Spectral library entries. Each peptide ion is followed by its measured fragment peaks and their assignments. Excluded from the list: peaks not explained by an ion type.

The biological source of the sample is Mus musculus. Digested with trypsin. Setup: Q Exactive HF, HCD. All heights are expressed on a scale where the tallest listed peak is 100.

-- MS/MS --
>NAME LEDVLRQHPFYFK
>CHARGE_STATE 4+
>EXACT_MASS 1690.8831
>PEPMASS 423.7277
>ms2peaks
101.0713/35.9 [immonium Q]
102.0554/32.1 [immonium E]
110.0715/84.7 [immonium H]
120.0810/67.6 [immonium F]
129.1023/100.0 [y1-H2O]
130.0864/82.0 [y1-NH3]
136.0759/39.7 [immonium Y]
147.1127/87.4 [y1]
215.1388/68.4 [a2]
225.1227/22.5 [b2-H2O]
294.1823/37.5 [y2]
351.1859/88.5 [y5^2]
408.1906/35.8 [int(PFY)]
457.2451/42.9 [y3]
483.9270/17.5 [y11^3]
484.2620/21.3 [y11^3+i]
526.9405/14.9 [y12^3]
527.2733/21.7 [y12^3+i]
553.2811/16.7 [y8-NH3^2]
604.3137/48.8 [y4]
618.3357/18.7 [b10^2]
701.3652/52.0 [y5]
Reliability: 99%

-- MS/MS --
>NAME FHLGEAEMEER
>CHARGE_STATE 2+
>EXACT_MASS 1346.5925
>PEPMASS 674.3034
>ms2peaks
110.0716/19.6 [immonium H]
120.0812/3.5 [immonium F]
175.1190/9.9 [y1]
223.1551/6.7 [int(HL-CO)]
251.1503/8.5 [int(HL)]
257.1396/23.4 [a2]
285.1343/100.0 [b2]
304.1615/11.1 [y2]
380.2071/2.5 [b3-H2O]
398.2186/29.6 [b3]
564.2453/7.1 [y4]
584.2858/3.3 [b5]
591.7693/2.4 [y10-H2O^2]
600.7681/21.9 [y10^2]
655.3218/2.4 [b6]
693.2924/4.1 [y5]
764.3243/14.8 [y6]
950.3868/69.4 [y8]
1046.4534/2.1 [y9-NH3]
1063.4714/85.0 [y9]
Reliability: 99%

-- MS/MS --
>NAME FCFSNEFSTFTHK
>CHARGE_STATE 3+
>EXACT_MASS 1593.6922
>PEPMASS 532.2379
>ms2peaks
102.0552/4.2 [immonium E]
110.0714/7.6 [immonium H]
120.0810/100.0 [immonium F]
129.1022/5.7 [y1-H2O]
130.0863/4.2 [y1-NH3]
147.1127/7.1 [y1]
202.0826/3.1 [int(SN)]
207.1127/2.9 [int(FS-CO)]
223.0895/20.9 [a2]
235.1083/2.4 [int(FS)]
239.1151/2.2 [int(TH)]
244.0923/2.3 [int(NE)]
249.1234/1.7 [int(TF)]
251.0844/8.2 [b2]
266.1603/3.8 [y2-H2O]
284.1699/7.2 [y2]
331.1273/2.2 [int(SNE)]
385.2195/4.7 [y3]
633.3322/6.0 [y5]
702.3529/2.2 [y6-H2O]
720.3666/13.0 [y6]
867.4347/6.9 [y7]
996.4850/2.3 [y8]
1110.5310/1.8 [y9]
Reliability: 99%

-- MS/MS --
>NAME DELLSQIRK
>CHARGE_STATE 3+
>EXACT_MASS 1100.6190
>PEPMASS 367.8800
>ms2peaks
101.0712/7.5 [immonium Q]
102.0553/16.5 [immonium E]
129.1024/25.3 [y1-H2O]
130.0863/16.9 [y1-NH3]
147.1126/37.6 [y1]
217.0819/67.4 [a2]
245.0766/28.7 [b2]
264.1688/7.0 [y4-NH3^2]
303.2141/6.7 [y2]
316.1980/44.8 [y5^2]
372.7397/47.2 [y6^2]
416.3025/15.7 [y3]
429.2828/13.7 [y7^2]
485.2855/6.6 [y8-NH3^2]
527.3275/4.0 [y4-NH3]
544.3565/20.2 [y4]
613.3780/4.0 [y5-H2O]
631.3878/100.0 [y5]
744.4714/20.1 [y6]
Reliability: 99%